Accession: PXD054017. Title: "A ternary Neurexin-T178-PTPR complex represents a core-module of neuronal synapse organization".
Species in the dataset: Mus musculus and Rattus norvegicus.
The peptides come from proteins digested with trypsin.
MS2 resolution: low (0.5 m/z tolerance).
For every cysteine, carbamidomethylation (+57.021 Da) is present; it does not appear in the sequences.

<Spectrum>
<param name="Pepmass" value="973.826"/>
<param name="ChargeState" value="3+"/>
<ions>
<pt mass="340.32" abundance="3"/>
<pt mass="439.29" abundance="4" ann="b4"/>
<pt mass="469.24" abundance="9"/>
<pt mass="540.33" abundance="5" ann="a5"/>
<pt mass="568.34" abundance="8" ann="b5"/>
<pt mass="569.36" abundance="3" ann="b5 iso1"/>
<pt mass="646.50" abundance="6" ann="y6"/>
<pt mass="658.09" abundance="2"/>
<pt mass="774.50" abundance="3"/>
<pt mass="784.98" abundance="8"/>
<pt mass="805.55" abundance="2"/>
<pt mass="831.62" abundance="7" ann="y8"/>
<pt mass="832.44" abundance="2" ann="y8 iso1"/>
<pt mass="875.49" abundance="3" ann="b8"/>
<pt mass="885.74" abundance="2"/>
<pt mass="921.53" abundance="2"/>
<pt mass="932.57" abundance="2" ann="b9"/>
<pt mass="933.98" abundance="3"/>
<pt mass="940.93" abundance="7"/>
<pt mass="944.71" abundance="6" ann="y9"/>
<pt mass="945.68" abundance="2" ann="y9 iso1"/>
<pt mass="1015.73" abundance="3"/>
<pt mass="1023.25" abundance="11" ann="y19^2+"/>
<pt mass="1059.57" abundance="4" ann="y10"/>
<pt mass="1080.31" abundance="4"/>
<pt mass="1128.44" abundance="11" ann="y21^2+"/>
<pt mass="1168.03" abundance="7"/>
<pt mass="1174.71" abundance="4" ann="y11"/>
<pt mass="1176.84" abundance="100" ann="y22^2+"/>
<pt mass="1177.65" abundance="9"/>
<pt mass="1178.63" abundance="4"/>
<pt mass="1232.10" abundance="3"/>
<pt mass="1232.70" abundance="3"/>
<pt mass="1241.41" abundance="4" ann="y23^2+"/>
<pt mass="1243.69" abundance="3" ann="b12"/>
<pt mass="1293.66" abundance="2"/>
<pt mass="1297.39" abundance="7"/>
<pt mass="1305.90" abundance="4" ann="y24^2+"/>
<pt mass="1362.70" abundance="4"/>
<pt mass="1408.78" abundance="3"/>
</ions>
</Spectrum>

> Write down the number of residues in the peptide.
It contains 27 residues.

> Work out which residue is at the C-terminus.
Arginine (R)

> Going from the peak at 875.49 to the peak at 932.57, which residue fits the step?
The distance between the peaks is 57.08, which fits the residue mass of glycine (G), 57.02.

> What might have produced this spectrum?
VPLEEPPLGPDVEEEDDDLGKTLAVSR
Assignment confidence: 90%

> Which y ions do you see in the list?
y6, y8, y9, y10, y11, y19, y21, y22, y23 and y24.

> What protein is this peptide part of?
Anion exchange protein 3 (Slc4a3, P16283, Mus musculus), residues 20 to 46; it is shared, with other genes numbering 1.

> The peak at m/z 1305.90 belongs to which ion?
The peak at m/z 1305.90 is assigned to y24^2+, which represents the last 24 residues (EEPPLGPDVEEEDDDLGKTLAVSR), charge 2+.